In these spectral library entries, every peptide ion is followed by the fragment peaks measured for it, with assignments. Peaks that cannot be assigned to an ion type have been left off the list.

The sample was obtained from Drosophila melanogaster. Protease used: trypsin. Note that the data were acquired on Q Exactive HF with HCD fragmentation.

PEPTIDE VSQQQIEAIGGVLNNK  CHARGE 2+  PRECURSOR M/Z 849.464
<pre>
m/z 129.102: 7 <y1-H2O>
m/z 147.113: 7 <y1>
m/z 185.128: 7 <int. AI>
m/z 216.097: 16 <int. SQ>
m/z 257.123: 27 <int. QQ>
m/z 261.155: 13 <y2>
m/z 297.154: 14 <b3-H2O>
m/z 314.173: 9 <int. IEA>
m/z 344.155: 13 <int. SQQ>
m/z 358.172: 7 <y3-NH3>
m/z 375.198: 34 <y3>
m/z 425.206: 6 <b4-H2O>
m/z 443.227: 17 <b4>
m/z 488.285: 43 <y4>
m/z 553.269: 9 <b5-H2O>
m/z 554.255: 9 <b5-NH3>
m/z 571.284: 20 <b5>
m/z 644.372: 22 <y6>
m/z 666.359: 8 <b6-H2O>
m/z 667.350: 14 <b6-NH3>
m/z 684.372: 24 <b6>
m/z 701.395: 100 <y7>
m/z 747.396: 9 <y14-H2O 2+>
m/z 813.407: 7 <b7>
m/z 814.483: 37 <y8>
m/z 884.439: 11 <b8>
m/z 885.519: 54 <y9>
m/z 997.515: 15 <b9>
m/z 1014.558: 91 <y10>
m/z 1127.642: 61 <y11>
m/z 1238.667: 17 <y12-NH3>
m/z 1255.694: 27 <y12>
m/z 1366.733: 7 <y13-NH3>
m/z 1383.747: 14 <y13>
</pre>
Match probability: 99%